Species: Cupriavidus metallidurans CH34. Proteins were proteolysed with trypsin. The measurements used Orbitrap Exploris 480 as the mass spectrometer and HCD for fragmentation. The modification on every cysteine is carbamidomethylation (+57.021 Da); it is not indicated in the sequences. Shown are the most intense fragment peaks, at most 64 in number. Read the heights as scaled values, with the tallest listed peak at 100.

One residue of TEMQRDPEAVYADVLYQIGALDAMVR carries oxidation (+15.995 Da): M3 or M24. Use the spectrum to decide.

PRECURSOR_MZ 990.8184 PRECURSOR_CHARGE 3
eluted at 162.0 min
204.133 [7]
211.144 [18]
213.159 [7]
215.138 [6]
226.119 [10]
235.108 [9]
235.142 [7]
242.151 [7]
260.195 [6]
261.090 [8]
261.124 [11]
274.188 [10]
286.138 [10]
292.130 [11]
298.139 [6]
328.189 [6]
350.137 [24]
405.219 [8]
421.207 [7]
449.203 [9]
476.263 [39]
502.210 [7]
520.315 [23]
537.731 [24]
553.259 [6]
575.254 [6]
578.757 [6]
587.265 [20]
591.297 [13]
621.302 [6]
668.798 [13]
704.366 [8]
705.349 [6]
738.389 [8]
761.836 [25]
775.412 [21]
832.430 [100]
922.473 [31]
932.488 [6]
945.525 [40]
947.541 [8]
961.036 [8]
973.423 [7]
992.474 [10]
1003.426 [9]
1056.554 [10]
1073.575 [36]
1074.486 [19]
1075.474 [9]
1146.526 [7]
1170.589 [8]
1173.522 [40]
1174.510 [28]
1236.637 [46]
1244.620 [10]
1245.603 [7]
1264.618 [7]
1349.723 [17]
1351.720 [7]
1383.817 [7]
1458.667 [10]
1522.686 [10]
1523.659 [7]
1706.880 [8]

With the modification on M3 there is a fit to y(8)+ at 832.430, b(10)+ at 1173.522 and y(11)+ at 1236.637; with it on M24 there is not. The modified site is M3, giving TEM[+15.9949]QRDPEAVYADVLYQIGALDAMVR.

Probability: 0.99
Matched peaks:
- VL internal, 213.16
- YA internal, 235.11
- QI internal, 242.15
- y(2)+, 274.19
- ADV internal, 286.14
- YQ internal, 292.13
- PEA internal, 298.14
- DVL internal, 328.19
- a(3)+, 350.14
- VYAD internal, 449.20
- y(4)+, 476.26
- b(8)++, 502.21
- b(9)++, 537.73
- b(10)-NH3++, 578.76
- b(10)++, 587.27
- y(5)+, 591.30
- b(11)++, 668.80
- y(6)+, 704.37
- b(13)++, 761.84
- y(7)+, 775.41
- y(8)+, 832.43
- y(9)+, 945.53
- b(8)+, 1003.43
- y(10)-NH3+, 1056.55
- y(10)+, 1073.58
- b(10)+, 1173.52
- y(11)+, 1236.64
- y(12)+, 1349.72
Probably co-isolated: GAGPALNDVLAGQVPIMVDNLPSSMPYIK, 3+, precursor 989.85. Ions: y(2)+ 260.20, y(4)+ 520.32, y(6)+ 738.39, y(8)+ 922.47, y(11)+ 1264.62